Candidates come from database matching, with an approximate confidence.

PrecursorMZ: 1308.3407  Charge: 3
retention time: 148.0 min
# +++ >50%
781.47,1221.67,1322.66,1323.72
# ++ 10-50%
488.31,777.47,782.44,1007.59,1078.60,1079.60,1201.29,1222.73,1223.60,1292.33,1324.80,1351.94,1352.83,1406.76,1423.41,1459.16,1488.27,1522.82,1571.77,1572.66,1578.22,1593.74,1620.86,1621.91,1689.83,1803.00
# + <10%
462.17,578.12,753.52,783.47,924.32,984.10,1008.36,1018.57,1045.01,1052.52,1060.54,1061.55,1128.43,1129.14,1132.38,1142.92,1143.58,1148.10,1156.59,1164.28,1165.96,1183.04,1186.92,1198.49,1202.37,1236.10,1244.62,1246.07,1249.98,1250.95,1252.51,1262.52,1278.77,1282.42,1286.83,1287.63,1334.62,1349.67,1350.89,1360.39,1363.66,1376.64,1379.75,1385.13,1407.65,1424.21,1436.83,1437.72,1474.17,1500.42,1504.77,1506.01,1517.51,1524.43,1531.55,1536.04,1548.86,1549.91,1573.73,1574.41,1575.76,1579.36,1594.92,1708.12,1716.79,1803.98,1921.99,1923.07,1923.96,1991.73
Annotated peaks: 777.47 (y7) | 1221.67 (y11) | 1322.66 (y12) | 1522.82 (y14) | 1593.74 (y15) | 1287.63 (y25++) | 1423.41 (y28++) | 1459.16 (y29++) | 1571.77 (y31++) | 488.31 (b2) | 781.47 (b5) | 1007.59 (b7) | 1078.60 (b8) | 1349.67 (b11) | 1406.76 (b12) | 1052.52 (b19++) | 1165.96 (b21++) | 1201.29 (b22++) | 1351.94 (b25++) | 1500.42 (b28++) | 1504.77 (y14-H2O) | 1575.76 (y15-H2O) | 1689.83 (y16-NH3) | 1803.00 (y17-NH3) | 1278.77 (y25-H2O++) | 1060.54 (b8-H2O) | 1156.59 (b21-H2O++) | 1292.33 (b24-H2O++) | 753.52 (a5) | 782.44 (b5 M+1) | 1079.60 (b8 M+1) | 1222.73 (y11 M+1) | 1323.72 (y12 M+1) | 1407.65 (b12 M+1) | 1594.92 (y15 M+1) | 1803.98 (y17-NH3 M+1)
Peptide: (tmt)-EEPPVPEAPSSGPPSSSLELLASLTPEAFSLDSSLR
Confidence: 90%
Modified residues: a TMT 6/10/11-plex tag on the N-terminus
Elemental formula: C170[13C]4H277N40[15N]O61
Calculated mass: 3921.9938 Da
Error: +1.6 ppm
Explained intensity: 62%
Backbone bonds with an ion: 13 of 35
Protein: Tyrosine-protein phosphatase non-receptor type 23 (PTPN23, Q9H3S7)
Organism: Homo sapiens
Observed mass: 3922.000 Da

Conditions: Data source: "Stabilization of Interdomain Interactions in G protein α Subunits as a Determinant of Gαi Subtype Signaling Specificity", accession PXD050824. The sample was prepared from Homo sapiens. The proteins had been digested by trypsin. Instrument: Orbitrap Fusion; fragmentation: CID. Low-resolution MS/MS; allow 0.5 m/z on fragment masses.